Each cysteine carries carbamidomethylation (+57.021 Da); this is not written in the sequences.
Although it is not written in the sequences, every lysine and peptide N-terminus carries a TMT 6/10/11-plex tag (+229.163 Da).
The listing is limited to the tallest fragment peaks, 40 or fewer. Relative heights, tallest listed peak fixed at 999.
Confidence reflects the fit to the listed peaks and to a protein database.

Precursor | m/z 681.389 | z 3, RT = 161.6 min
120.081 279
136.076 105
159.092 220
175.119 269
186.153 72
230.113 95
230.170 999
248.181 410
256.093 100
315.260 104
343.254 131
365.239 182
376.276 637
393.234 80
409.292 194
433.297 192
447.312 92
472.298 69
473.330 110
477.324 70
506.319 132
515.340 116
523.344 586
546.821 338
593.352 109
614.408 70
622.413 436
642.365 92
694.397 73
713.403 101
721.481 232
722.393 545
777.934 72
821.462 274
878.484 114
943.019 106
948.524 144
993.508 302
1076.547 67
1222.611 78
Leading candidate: YLSEVGDTQVVVFK (99%)
Modifications: only the fixed ones; Molecular formula: C89[13C]8H154N18[15N]2O27; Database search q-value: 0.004; Measured neutral mass: 2041.145 Da; Termini: one end was not made by the enzyme; Stretches of unproven order: T8-Q9
Peak assignments: 120.081 is F immonium, 136.076 is Y immonium, 230.113 is internal-TQ, 230.170 is tag ion, 365.239 is a(1), 376.276 is y(1), 393.234 is b(1), 506.319 is b(2), 523.344 is y(2), 593.352 is b(3), 622.413 is y(3), 694.397 is a(4), 721.481 is y(4), 722.393 is b(4), 821.462 is b(5), 878.484 is b(6), 993.508 is b(7), 1076.547 is b(8)-18, 1222.611 is b(9)

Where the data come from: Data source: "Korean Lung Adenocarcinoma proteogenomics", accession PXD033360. Origin (species): Homo sapiens. Digestion was done with trypsin. The spectra come from Q Exactive, and fragmentation was by HCD.